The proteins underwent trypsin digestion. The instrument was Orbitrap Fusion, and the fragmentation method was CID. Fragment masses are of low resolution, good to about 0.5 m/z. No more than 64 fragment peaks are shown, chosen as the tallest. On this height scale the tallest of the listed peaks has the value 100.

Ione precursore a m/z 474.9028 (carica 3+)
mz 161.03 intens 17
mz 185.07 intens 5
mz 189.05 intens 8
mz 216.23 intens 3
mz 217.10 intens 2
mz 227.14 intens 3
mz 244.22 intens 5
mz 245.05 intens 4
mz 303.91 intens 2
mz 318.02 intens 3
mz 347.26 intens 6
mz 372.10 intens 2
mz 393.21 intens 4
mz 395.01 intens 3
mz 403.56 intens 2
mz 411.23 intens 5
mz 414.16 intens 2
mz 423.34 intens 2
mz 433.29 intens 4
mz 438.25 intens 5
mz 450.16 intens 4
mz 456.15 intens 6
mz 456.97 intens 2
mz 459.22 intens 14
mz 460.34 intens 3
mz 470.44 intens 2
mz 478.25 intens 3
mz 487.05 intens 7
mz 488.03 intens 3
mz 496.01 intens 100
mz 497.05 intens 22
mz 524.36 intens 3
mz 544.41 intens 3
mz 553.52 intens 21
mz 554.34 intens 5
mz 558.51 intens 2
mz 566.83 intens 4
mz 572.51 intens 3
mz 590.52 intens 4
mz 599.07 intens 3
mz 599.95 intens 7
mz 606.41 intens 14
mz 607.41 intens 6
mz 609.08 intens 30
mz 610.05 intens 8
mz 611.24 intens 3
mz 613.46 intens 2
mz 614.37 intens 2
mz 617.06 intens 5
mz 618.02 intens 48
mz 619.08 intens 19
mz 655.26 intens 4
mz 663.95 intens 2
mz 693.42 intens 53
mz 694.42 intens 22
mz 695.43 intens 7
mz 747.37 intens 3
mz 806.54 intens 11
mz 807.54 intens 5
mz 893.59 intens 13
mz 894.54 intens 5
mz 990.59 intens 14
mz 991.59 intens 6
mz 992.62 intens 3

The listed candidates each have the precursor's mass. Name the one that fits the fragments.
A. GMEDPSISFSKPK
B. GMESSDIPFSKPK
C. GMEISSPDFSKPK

GMEDPSISFSKPK, option A.

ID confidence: 99%
Annotated peaks: 244.22: y2+ +PK, 459.22: y4+ +SK, 606.41: y5+ +F, 693.42: y6+ +S, 347.26: y6++, 806.54: y7+ +I, 893.59: y8+ +S, 990.59: y9+ +P, 496.01: y9++, 553.52: y10++ +D, 618.02: y11++ +E, 189.05: b2+ +GM, 433.29: b4+ +ED, 227.14: y2-NH3+, 609.08: y11-H2O++, 161.03: a2+, 460.34: y4+ iso1, 607.41: y5+ iso1, 694.42: y6+ iso1, 807.54: y7+ iso1, 894.54: y8+ iso1, 991.59: y9+ iso1